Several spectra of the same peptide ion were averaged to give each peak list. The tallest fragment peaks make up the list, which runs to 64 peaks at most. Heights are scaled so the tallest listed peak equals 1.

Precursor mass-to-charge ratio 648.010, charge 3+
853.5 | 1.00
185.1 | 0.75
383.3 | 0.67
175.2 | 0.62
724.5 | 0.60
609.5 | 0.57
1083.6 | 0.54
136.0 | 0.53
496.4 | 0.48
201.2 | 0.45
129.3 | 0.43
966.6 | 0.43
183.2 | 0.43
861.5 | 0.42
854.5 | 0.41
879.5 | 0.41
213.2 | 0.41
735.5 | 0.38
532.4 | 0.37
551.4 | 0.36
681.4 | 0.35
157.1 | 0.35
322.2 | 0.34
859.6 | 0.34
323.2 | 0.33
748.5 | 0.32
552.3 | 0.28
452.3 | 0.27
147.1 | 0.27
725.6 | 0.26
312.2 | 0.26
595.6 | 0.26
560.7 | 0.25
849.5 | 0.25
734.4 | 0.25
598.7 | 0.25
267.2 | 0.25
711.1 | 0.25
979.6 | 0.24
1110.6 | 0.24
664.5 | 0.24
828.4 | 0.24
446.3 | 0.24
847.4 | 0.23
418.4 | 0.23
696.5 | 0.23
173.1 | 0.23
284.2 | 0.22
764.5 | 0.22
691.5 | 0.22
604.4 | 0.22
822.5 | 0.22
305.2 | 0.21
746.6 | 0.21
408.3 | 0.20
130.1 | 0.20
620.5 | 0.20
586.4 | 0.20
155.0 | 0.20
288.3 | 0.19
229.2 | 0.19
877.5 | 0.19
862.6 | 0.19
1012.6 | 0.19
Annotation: 175.2 is y1, 312.2 is y2, 383.3 is y3, 496.4 is y4, 609.5 is y5, 724.5 is y6, 853.5 is y7, 966.6 is y8, 532.4 is y9^2, 604.4 is y11^2, 696.5 is y13^2, 586.4 is y16^3, 452.3 is b4, 551.4 is b5, 664.5 is b6, 735.5 is b7, 822.5 is b8, 879.5 is b9, 595.6 is y11-18^2, 305.2 is b3-18, 157.1 is y1-18 or y2^2, 725.6 is y6 iso1, 854.5 is y7 iso1
Proposed peptides:
* GQHEVLASGPIEDLIAHR (prob. 0.99)
PTMs: none
Intensity explained: 43%
Order not fixed by the main ion series: G1-Q2, H3-E4

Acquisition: Biological source: Zea mays. The peptide ions were fragmented by HCD. The fragment scans are low resolution (about ±0.5 m/z).